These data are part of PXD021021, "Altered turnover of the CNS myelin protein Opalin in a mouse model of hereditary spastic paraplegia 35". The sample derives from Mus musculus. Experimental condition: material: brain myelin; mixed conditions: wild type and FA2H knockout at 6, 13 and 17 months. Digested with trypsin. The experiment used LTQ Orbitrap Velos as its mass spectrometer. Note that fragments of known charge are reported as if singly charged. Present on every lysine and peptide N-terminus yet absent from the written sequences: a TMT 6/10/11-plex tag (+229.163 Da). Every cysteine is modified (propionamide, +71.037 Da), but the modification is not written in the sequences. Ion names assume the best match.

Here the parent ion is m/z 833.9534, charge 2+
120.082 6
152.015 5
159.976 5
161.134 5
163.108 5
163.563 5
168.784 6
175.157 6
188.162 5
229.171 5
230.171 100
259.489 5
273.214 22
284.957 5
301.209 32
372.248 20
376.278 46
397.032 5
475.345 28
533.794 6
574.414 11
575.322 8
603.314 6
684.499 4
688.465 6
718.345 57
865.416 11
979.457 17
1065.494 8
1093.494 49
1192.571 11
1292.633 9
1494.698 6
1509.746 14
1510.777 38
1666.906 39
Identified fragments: y1 = 376.278; y2 = 475.345; y3 = 574.414; y4 = 688.465; b1 = 301.209; b2 = 372.248; b4 = 603.314; b5 = 718.345; b6 = 865.416; b7 = 979.457; b8 = 1093.494; b9 = 1192.571; a1 = 273.214; a4 = 575.322; precursor = 1666.906; imm F = 120.082; cleaved tag = 230.171
Rank 1: AAGCDFNNVVK
Confidence: near certain, 99%
Mods: only the fixed ones | Elemental formula: C67[13C]8H121N17[15N]2O21S | Monoisotopic mass: 1665.8914 Da | Matched intensity: 76% | Bond coverage: 9 of 10 | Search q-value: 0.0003 | Protein match: 2-iminobutanoate/2-iminopropanoate deaminase (Rida, P52760) | Protein's organism: Mus musculus | Observed mass: 1665.892 Da | Order taken from the database: G3-C4